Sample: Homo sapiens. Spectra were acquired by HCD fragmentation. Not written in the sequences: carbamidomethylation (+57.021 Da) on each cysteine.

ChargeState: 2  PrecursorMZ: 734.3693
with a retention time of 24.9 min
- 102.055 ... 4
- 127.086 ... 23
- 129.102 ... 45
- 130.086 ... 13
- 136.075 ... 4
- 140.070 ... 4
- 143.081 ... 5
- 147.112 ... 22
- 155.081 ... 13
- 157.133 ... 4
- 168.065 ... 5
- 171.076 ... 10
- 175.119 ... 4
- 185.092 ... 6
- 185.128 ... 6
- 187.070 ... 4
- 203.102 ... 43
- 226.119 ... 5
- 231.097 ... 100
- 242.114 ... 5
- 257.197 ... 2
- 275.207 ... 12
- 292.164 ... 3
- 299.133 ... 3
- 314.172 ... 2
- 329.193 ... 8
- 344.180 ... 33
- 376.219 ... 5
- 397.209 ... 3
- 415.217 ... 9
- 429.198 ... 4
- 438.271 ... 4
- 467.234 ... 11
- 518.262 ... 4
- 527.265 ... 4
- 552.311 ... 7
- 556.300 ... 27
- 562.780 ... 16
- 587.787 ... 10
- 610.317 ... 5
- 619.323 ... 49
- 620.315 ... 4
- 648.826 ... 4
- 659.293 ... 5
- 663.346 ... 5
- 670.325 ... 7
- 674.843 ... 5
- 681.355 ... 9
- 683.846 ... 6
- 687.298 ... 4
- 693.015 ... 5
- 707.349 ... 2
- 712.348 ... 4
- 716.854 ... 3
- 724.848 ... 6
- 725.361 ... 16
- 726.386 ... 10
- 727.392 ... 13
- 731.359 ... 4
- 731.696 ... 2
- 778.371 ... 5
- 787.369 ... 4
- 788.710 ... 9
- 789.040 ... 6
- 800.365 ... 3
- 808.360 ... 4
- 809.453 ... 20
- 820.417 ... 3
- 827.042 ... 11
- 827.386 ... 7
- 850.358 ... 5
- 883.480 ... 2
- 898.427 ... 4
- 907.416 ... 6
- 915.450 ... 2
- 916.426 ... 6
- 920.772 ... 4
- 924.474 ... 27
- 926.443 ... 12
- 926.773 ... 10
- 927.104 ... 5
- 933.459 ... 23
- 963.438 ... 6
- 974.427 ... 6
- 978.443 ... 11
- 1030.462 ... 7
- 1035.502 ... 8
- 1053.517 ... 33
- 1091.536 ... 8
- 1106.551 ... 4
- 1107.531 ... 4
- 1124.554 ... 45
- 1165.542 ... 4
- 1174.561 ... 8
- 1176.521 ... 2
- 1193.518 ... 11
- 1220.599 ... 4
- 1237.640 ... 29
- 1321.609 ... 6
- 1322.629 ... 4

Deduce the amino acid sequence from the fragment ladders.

Converting the precursor at m/z 734.3693 (2+) to neutral mass gives 1466.724 Da.

y series from the C-terminal end, starting value H2O + H+ (19.018):
y1 147.112: +128.094 = K
y2 275.207: +128.095 = K
y3 438.271: +163.064 = Y
y4 552.311: +114.040 = N
y5 681.355: +129.044 = E
y6 809.453: +128.098 = K
y7 924.474: +115.021 = D
y8 1053.517: +129.043 = E
y9 1124.554: +71.037 = A
y10 1237.640: +113.086 = L/I
From the final y ion to the full peptide (MH+): 230.09 = a gap that may be E + T, or M + V (this step gives no order)

b ladder from the N-terminus, baseline proton = 1.007:
b2 231.097: +230.090 = a gap that may be E + T, or M + V (this step gives no order)
b3 344.180: +113.083 = L/I
b4 415.217: +71.037 = A
b6 659.293: +244.076 = a gap that may be D + E, or M(+15.99) + P (this step gives no order)
b8 916.426: +257.133 = a gap that may be A + W, or E + K, or R + T (this step gives no order)
b9 1030.462: +114.036 = N
b10 1193.518: +163.056 = Y
b11 1321.609: +128.091 = K
Whole peptide (MH+, less water) minus the last b ion: 128.11 = K

These steps get as far as [230.090 Da]LAEDKENYKK, leaving the gaps open. L is written for L/I.

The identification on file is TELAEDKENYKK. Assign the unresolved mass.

230.090 = TE (calculated 230.090)
Peptide mass: 1466.725 Da (calculated).

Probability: 99%
Annotated peaks: immonium E (102.055), y1-H2O (129.102), y1-NH3 (130.086), immonium Y (136.075), y1 (147.112), int(LA-CO) (157.133), int(LA) (185.128), a2 (203.102), b2 (231.097), y2-H2O (257.197), y2 (275.207), int(YK) (292.164), int(ELA) (314.172), b3 (344.180), b4-H2O (397.209), b4 (415.217), int(LAED) (429.198), y3 (438.271), y8-H2O++ (518.262), y8++ (527.265), y4 (552.311), y9++ (562.780), y10-H2O++ (610.317), y10++ (619.323), b6 (659.293), y5-H2O (663.346), y11-H2O++ (674.843), y5 (681.355), y11++ (683.846), prec-H2O++ (725.361), y6 (809.453), b8 (916.426), y7 (924.474), b9 (1030.462), y8-H2O (1035.502), y8 (1053.517), y9-H2O (1106.551), y9-NH3 (1107.531), y9 (1124.554), b10 (1193.518), y10-NH3 (1220.599), y10 (1237.640), b11 (1321.609)